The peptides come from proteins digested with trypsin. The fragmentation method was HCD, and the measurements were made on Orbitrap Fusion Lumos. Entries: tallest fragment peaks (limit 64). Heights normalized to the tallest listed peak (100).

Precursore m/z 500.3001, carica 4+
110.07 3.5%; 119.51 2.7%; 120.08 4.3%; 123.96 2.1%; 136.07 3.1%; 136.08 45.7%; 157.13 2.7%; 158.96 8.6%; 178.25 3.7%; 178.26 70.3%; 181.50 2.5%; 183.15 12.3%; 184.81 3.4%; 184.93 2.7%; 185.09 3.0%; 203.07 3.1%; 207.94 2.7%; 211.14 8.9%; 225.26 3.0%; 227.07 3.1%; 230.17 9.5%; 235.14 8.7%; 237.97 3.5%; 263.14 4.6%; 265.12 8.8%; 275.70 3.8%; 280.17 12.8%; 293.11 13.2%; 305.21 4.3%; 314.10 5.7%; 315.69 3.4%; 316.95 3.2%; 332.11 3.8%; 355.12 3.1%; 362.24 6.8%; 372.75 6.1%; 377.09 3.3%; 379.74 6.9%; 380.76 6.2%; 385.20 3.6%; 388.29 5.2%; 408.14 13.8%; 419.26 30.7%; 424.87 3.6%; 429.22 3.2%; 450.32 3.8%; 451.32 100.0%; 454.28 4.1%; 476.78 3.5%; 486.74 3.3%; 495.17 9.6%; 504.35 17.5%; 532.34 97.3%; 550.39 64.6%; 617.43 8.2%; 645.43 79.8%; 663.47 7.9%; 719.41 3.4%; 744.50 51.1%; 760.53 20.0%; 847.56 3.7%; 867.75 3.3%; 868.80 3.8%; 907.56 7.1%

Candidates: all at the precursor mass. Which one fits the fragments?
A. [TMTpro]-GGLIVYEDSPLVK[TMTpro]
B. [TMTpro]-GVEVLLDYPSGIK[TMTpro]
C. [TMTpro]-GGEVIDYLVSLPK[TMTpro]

Answer: A

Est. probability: 0.99
Marked peaks:
m/z 451.32: y1
m/z 532.34: b3
m/z 645.43: b4
m/z 550.39: y2
m/z 744.50: b5
m/z 136.08: immonium Y
m/z 419.26: b2
m/z 760.53: y4
m/z 504.35: a3
m/z 408.14: int(YED)
m/z 293.11: int(YE)
m/z 183.15: int(PL-CO)
m/z 495.17: int(YEDS)
m/z 211.14: int(PL)
m/z 265.12: int(YE-CO)
m/z 235.14: int(VY-CO)
m/z 617.43: a4
m/z 663.47: y3
m/z 907.56: b6
m/z 362.24: b1
m/z 380.76: y4²⁺
m/z 314.10: int(EDS-H2O)
m/z 263.14: int(VY)
m/z 305.21: cleaved tag
m/z 275.70: y2²⁺
m/z 332.11: int(EDS)
m/z 847.56: y5
m/z 203.07: int(DS)
m/z 185.09: int(SP)